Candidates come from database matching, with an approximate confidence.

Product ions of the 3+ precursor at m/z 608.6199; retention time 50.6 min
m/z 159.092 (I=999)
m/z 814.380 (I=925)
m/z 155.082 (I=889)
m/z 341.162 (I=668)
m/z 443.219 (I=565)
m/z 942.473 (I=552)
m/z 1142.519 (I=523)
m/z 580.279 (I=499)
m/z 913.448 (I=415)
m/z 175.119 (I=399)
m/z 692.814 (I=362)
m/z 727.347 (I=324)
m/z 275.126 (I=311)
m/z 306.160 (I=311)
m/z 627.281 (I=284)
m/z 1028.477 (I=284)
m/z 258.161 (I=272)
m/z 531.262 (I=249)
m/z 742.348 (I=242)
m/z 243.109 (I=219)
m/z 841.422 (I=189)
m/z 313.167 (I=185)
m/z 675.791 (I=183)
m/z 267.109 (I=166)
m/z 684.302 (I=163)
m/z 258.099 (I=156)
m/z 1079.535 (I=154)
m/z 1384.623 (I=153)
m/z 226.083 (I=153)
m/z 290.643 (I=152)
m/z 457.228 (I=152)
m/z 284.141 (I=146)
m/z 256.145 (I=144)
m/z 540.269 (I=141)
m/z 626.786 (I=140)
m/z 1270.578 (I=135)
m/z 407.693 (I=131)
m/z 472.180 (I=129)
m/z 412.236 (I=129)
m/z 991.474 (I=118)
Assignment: GPWVNQNDVSFHHMR, 0.99
PTMs: none | Share of listed intensity explained: 80% | Residues the ladder does not order: G1-P2
Fragment annotation: 175.119 is y1, 306.160 is y2, 443.219 is y3, 580.279 is y4, 290.643 is y4++, 727.347 is y5, 814.380 is y6, 407.693 is y6++, 913.448 is y7, 457.228 is y7++, 1028.477 is y8, 1142.519 is y9, 1270.578 is y10, 1384.623 is y11, 692.814 is y11++, 742.348 is y12++, 155.082 is b2, 341.162 is b3, 626.786 is y10-H2O++, 627.281 is y10-NH3++, 684.302 is y11-NH3++, 313.167 is a3, 243.109 is int NQ, 256.145 is int PW-CO, 275.126 is int HH, 284.141 is int PW, 472.180 is int NQND, 159.092 is imm W

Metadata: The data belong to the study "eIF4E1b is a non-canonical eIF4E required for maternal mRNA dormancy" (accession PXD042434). Sample origin: Danio rerio. The protein sample was treated with trypsin for digestion. The peptide ions were fragmented by HCD.